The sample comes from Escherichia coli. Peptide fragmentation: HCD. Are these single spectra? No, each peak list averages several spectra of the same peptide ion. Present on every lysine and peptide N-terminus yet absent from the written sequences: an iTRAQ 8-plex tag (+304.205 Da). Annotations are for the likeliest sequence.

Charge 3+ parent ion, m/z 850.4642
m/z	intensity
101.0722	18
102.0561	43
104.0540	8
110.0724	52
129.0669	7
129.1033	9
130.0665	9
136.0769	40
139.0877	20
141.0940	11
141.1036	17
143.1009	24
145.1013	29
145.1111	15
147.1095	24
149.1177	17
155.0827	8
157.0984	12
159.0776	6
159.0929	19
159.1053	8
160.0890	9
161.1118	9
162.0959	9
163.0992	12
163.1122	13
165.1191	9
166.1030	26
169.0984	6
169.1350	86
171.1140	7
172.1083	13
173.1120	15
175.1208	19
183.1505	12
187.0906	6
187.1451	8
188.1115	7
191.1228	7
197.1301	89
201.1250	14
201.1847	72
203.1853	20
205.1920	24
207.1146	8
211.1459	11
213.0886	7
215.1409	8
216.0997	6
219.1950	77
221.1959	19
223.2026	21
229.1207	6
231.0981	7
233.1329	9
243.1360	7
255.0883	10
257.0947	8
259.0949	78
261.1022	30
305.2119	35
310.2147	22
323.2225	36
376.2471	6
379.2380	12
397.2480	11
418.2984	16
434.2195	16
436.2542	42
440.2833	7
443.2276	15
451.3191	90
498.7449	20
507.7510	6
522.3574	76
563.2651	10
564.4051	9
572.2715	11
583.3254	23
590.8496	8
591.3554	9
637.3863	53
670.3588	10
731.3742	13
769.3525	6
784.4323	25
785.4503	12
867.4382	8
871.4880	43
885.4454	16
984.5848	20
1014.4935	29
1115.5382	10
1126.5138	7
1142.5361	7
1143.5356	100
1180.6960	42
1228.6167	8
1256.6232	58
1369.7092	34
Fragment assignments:
- Imm-E, 102.0561
- Imm-M, 104.0540
- cleaved tag, 305.2119
- internal LPV, 310.2147
- internal PVIS, 397.2480
- b1, 436.2542
- y1, 451.3191
- y2, 522.3574
- b2, 583.3254
- y8^2, 590.8496
- y8^2 M+1, 591.3554
- y3, 637.3863
- b3, 670.3588
- b5-H2O, 867.4382
- y5, 871.4880
- b5, 885.4454
- y6, 984.5848
- b6, 1014.4935
- a7, 1115.5382
- b7-NH3, 1126.5138
- b7, 1143.5356
- y8, 1180.6960
- a8, 1228.6167
- b8, 1256.6232
- b9, 1369.7092
Rank 1: MFSNTEELLPVISFN(+0.98)AK [very high, 99%]
Modifications: deamidation on N15 | Protein match: Serine/threonine kinase YeaG (yeaG, P0ACY3) | Position in protein: 588-604